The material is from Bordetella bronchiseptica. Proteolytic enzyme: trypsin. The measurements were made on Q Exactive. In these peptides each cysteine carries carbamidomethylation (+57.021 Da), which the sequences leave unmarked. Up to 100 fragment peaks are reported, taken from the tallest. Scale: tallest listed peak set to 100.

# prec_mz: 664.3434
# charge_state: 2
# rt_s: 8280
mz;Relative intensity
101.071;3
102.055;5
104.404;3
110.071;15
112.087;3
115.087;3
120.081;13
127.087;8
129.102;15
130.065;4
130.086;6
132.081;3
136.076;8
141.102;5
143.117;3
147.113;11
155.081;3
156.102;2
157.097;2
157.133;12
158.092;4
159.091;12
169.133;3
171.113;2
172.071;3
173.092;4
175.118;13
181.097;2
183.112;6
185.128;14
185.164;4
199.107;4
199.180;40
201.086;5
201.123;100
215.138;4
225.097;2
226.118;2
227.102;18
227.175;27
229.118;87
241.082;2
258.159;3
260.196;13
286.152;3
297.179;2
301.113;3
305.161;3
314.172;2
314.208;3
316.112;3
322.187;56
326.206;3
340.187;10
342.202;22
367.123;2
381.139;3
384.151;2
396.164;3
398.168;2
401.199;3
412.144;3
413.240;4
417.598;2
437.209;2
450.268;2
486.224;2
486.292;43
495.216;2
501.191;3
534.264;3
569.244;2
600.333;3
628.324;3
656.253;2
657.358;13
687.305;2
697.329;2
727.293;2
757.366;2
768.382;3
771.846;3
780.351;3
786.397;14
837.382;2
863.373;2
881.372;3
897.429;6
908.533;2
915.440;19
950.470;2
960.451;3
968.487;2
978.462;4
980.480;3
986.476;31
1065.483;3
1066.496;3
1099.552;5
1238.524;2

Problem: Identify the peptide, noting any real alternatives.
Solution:
* DLLAEEGNPELK (99%)

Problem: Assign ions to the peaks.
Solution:
- 102.055: immonium E
- 129.102: y1-H2O
- 130.086: y1-NH3
- 147.113: y1
- 157.133: internal LA-CO
- 172.071: internal GN
- 173.092: internal AE-CO
- 185.128: internal LA
- 199.107: internal PE-CO
- 199.180: internal LL-CO
- 201.086: internal AE
- 201.123: a2
- 227.102: internal PE
- 227.175: internal LL
- 229.118: b2
- 260.196: y2
- 301.113: internal EGN
- 314.172: internal LAE
- 314.208: a3
- 316.112: internal EEG
- 340.187: internal PEL
- 342.202: b3
- 398.168: internal EGNP
- 413.240: b4
- 486.292: y4
- 600.333: y5
- 657.358: y6
- 768.382: y7-H2O
- 786.397: y7
- 897.429: y8-H2O
- 915.440: y8
- 986.476: y9
- 1099.552: y10

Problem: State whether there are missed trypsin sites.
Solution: No, none.